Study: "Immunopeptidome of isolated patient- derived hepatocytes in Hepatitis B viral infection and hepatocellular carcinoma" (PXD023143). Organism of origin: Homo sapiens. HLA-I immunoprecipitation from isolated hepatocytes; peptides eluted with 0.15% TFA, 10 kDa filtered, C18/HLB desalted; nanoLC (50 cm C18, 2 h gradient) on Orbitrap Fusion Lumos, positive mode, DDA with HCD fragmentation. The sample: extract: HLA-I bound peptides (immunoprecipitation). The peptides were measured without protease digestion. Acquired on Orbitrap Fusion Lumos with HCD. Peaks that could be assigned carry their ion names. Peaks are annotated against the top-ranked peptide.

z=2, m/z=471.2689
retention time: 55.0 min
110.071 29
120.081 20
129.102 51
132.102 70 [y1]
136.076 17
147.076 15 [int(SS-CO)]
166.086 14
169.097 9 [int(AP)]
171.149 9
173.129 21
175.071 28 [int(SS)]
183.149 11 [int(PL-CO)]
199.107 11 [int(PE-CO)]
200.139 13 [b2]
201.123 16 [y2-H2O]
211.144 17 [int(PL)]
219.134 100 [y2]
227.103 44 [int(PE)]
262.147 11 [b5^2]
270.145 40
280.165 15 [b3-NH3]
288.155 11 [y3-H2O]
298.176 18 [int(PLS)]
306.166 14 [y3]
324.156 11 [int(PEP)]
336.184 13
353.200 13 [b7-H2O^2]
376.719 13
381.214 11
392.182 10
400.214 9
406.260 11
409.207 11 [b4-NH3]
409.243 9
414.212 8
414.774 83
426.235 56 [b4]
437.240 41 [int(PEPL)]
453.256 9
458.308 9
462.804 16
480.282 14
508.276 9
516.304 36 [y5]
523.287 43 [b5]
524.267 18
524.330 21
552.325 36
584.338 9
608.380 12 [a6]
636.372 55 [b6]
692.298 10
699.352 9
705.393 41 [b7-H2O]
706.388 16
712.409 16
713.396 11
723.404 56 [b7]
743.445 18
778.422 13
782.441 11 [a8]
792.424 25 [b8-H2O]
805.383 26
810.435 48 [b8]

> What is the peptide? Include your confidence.
KAPEPLSSL - 99%

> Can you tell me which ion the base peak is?
The peak at m/z 219.134 belongs to y2, i.e. the last 2 residues (SL), charge 1+.

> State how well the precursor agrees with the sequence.
The calculated value is m/z 471.2687, and the resulting error is +0.3 ppm.

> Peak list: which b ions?
b2, b4, b5, b6, b7 and b8.

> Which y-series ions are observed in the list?
y1, y2, y3 and y5.